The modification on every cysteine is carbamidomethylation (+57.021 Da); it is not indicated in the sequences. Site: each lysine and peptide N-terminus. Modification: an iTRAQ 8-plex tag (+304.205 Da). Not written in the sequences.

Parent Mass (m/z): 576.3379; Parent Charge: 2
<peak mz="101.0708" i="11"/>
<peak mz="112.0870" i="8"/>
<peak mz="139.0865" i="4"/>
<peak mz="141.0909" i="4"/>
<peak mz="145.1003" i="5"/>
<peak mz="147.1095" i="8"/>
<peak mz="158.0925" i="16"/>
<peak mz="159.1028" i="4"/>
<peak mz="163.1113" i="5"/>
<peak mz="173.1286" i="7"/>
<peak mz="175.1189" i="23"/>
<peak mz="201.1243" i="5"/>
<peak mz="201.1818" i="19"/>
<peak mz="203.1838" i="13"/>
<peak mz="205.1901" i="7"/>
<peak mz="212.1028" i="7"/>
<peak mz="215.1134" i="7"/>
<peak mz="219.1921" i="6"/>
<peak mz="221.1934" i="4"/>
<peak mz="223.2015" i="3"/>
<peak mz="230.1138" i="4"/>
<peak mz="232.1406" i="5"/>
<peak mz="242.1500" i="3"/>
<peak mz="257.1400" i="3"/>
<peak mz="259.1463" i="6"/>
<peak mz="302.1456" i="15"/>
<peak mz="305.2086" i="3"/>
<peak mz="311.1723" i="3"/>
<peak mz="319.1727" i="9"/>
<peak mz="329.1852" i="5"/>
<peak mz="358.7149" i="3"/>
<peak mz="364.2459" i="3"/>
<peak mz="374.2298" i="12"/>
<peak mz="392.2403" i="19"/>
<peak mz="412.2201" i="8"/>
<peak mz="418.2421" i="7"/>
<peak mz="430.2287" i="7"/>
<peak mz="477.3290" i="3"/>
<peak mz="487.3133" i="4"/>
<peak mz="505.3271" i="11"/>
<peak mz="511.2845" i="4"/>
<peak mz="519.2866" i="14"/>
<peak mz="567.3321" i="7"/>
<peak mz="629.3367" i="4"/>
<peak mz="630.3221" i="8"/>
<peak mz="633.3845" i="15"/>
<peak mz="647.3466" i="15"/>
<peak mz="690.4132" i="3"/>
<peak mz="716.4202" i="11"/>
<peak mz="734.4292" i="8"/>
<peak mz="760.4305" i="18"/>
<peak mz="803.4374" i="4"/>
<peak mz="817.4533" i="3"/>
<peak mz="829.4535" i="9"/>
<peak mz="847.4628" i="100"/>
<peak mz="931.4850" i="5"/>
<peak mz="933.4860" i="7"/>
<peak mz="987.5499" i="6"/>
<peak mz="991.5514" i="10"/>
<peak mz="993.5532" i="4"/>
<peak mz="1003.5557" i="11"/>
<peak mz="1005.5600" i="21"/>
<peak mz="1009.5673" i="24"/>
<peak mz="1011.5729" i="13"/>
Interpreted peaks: y1 (175.1189), y2 (232.1406), y3 (319.1727), y4 (418.2421), y5 (519.2866), y6 (647.3466), y7 (760.4305), b1 (392.2403), b2 (505.3271), b3 (633.3845), b4 (734.4292), y1-NH3 (158.0925), y2-NH3 (215.1134), y3-NH3 (302.1456), y6-H2O (629.3367), y6-NH3 (630.3221), b2-H2O (487.3133), b4-H2O (716.4202), a1 (364.2459), a2 (477.3290), precursor-H2O^2 (567.3321), immonium Q (101.0708), immonium R-NH3 (112.0870)
Assignment: SLQTVSGR, probability 0.99
Monoisotopic mass: 1150.6613 Da
Precursor mass error: -0.0 ppm
Explained intensity: 39%
Backbone bonds with an ion: 7 of 7
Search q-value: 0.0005
Observed mass: 1150.661 Da
Residues the ladder does not order: none

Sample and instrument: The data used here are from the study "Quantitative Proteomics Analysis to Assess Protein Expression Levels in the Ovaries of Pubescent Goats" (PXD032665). The analysed material came from Capra hircus. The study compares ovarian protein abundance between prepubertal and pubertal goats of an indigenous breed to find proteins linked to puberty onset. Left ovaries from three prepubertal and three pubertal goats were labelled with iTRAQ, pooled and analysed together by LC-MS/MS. Digestion of the proteins employed trypsin. Spectra from Q Exactive HF.